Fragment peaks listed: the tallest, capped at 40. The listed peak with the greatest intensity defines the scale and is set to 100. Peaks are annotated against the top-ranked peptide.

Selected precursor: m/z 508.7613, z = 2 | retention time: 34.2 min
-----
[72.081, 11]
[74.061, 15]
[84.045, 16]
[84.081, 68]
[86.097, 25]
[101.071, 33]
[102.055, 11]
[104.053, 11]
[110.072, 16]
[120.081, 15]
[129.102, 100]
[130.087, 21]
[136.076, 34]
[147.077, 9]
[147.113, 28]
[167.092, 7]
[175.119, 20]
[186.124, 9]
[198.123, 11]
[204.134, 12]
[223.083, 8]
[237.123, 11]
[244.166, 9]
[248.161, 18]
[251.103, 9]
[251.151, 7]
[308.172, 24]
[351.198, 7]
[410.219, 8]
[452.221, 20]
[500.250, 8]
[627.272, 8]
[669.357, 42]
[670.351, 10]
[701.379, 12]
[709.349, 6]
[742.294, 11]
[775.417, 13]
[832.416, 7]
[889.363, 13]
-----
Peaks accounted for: 147.113 [y1+ +K], 204.134 [y2+ +G], 351.198 [y3+ +F], 709.349 [y6+ +QET], 308.172 [b2+ +[Carbamidomethyl]-IH], 129.102 [y1-H2O+], 130.087 [y1-NH3+], 186.124 [y2-H2O+], 500.250 [precursor-NH3++], 74.061 [imm(T)], 84.045 [imm(E-H2O)], 84.081 [imm(K-NH3)], 86.097 [imm(L/I)], 101.071 [imm(Q)], 102.055 [imm(E)], 110.072 [imm(H)], 120.081 [imm(F)]
Putative peptide: [Carbamidomethyl]-IHQETFGK, moderate
Observed mass: 1015.508 Da

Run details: Organism: Homo sapiens. Conditions of this sample: material: anti-Flag immunoprecipitate from whole-cell lysate; extract: Flag affinity pull-down, SDS-PAGE gel bands. Digested with trypsin. Data were collected with HCD fragmentation on Q Exactive HF.